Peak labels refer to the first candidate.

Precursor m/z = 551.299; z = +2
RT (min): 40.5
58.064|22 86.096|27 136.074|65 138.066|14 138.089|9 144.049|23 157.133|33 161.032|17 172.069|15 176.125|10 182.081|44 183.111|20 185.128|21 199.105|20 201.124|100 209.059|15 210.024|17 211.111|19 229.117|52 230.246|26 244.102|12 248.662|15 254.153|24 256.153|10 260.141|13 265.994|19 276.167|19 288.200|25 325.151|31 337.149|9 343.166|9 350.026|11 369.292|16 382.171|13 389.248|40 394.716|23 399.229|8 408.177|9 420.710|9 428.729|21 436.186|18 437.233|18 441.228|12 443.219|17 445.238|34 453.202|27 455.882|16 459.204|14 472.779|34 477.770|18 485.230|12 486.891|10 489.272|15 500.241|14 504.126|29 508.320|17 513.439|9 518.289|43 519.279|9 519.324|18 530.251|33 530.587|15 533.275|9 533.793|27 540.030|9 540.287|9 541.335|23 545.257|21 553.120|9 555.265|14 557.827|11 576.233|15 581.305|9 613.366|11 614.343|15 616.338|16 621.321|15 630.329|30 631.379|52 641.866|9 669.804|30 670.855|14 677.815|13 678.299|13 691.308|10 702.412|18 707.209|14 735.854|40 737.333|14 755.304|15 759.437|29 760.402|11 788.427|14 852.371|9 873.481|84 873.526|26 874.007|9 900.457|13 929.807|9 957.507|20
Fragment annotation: 288.200 (y2); 389.248 (y3); 518.289 (y4); 631.379 (y5); 702.412 (y6); 759.437 (y7); 873.481 (y8); 229.117 (b2); 343.166 (b3); 613.366 (y5-H2O); 614.343 (y5-NH3); 428.729 (y8-NH3^2); 477.770 (y9-H2O^2); 211.111 (b2-H2O); 325.151 (b3-H2O); 382.171 (b4-H2O); 453.202 (b5-H2O); 201.124 (a2); 86.096 (imm. L/I)
Best candidate: EVNGALETIR
Estimated confidence: 99%
Cleavages seen: 7 of 9
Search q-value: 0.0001
Precursor neutral mass: 1100.583 Da
Residues the ladder does not order: E1-V2, I9-R10

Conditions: In terms of species, the sample is from Haloferax mediterranei ATCC 33500. Recorded for this sample: strain: R-4 (ATCC 33500); material: membrane fraction (detergent micelles); genotype: wild type; treatment: anaerobic with 50 mM nitrate (denitrifying); time: 6 days anaerobic incubation; medium: 20% salt water with 0.5% yeast extract; extract: Triton X-100 solubilised membrane proteins; method: reversed-phase peptide LC, positive ESI QTOF, Auto MS/MS. Digested with trypsin. For these spectra the fragmentation method was CID.